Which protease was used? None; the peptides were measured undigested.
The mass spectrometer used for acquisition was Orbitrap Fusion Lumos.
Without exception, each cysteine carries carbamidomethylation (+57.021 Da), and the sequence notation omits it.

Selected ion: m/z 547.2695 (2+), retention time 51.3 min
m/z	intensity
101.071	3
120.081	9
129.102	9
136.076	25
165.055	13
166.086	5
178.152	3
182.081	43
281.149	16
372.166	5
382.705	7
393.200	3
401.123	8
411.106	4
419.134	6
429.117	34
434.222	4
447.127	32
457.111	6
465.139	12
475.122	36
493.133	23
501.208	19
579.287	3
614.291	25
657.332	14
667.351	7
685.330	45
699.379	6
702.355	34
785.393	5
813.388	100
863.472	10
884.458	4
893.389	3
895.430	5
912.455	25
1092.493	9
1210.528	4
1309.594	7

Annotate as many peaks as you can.
* 182.08 = y1
* 281.15 = y2
* 372.17 = b3
* 501.21 = b4
* 614.29 = b5
* 685.33 = b6
* 813.39 = b7
* 912.46 = b8
* 895.43 = b8-NH3
* 657.33 = a6
* 785.39 = a7
* 884.46 = a8
* 101.07 = immonium Q
* 136.08 = immonium Y

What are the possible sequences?
AYHELAQVY
Assignment confidence: 0.99

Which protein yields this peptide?
COP9 signalosome complex subunit 3 (COPS3, Q9UNS2), residues 259 to 267.

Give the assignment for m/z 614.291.
The identity of the m/z 614.291 peak is b5: the first 5 residues (AYHEL), charge 1+.

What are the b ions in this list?
b3, b4, b5, b6, b7 and b8.

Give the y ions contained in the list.
y1 and y2.